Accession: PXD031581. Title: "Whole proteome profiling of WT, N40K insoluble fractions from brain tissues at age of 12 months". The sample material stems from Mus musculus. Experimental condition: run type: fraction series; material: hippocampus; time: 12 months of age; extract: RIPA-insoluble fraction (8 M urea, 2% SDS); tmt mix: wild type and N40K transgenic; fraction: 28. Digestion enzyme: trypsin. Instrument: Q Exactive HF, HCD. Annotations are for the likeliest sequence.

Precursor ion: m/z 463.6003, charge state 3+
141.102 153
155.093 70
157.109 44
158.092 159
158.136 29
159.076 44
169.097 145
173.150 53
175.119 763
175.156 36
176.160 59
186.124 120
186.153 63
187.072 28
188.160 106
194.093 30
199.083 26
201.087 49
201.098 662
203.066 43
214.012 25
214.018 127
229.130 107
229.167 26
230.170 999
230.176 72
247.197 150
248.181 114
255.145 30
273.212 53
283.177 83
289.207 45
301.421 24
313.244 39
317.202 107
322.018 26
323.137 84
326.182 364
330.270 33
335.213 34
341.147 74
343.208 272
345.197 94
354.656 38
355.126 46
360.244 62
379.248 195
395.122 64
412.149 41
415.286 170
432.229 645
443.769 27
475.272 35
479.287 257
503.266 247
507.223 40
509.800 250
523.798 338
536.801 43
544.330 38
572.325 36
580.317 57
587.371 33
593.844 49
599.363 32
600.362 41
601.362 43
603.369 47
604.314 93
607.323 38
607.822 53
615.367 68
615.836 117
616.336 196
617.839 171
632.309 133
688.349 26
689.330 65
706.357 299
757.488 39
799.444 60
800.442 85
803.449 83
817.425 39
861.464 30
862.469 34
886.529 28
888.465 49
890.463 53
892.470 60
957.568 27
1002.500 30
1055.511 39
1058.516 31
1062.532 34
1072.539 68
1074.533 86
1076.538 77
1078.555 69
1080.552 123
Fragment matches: intact tag at 230.170 | y1 at 175.119 | b2 at 432.229 | y3-NH3 at 326.182 | b6++ at 523.798 | y3 at 343.208 | y7++ at 479.287 | b3 at 503.266 | y5++ at 379.248 | y1-NH3 at 158.092 | b4 at 632.309 | b1 at 317.202 | y2-NH3 at 229.130 | a4 at 604.314 | int(AEGK[+229.1629]) at 615.367 | b5 at 689.330 | a1 at 289.207 | y1-H2O at 157.109 | y8++ at 536.801 | y5 at 757.488 | int(EGK[+229.1629]) at 544.330 | b7++ at 572.325 | a3 at 475.272 | y6 at 886.529 | y7 at 957.568 | y6++ at 443.769
Proposed peptide: [+229.1629]-SDAEGK[+229.1629]PAR [99%]
PTMs: a TMT 6/10/11-plex tag on the N-terminus and a TMT 6/10/11-plex tag on K6 | Theoretical neutral mass: 1387.7825 Da | Precursor mass error: -2.5 ppm | Explained intensity: 47% | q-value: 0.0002 | Protein match: Transcription elongation factor A protein-like 5 (Tceal5, Q8CCT4)